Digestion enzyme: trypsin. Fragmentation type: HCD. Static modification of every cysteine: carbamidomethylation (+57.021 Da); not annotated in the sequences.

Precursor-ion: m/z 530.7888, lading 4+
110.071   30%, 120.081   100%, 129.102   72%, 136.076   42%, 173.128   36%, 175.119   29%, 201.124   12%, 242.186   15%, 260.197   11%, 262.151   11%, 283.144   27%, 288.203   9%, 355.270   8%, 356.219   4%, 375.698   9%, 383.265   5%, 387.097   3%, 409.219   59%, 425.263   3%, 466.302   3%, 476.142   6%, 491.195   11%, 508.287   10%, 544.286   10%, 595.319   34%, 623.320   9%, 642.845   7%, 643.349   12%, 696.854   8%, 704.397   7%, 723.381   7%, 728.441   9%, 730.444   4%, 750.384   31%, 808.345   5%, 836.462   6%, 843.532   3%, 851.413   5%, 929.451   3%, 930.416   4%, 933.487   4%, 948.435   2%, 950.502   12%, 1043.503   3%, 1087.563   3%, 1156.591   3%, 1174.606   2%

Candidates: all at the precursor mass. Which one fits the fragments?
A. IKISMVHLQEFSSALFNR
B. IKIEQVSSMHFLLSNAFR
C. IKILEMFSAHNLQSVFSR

The answer is IKILEMFSAHNLQSVFSR, option C. Matching b and y ions: 3 for A, 4 for B and 16 for C.

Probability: 0.99
Peak labels:
- 110.071: H immonium
- 120.081: F immonium
- 175.119: y1
- 242.186: b2
- 262.151: y2
- 355.270: b3
- 356.219: int ILE
- 409.219: y3
- 508.287: y4
- 544.286: y9++
- 595.319: y5
- 623.320: y11++
- 642.845: b11++
- 696.854: y12++
- 723.381: y6
- 728.441: b6
- 836.462: y7
- 933.487: y8-NH3
- 950.502: y8
- 1087.563: y9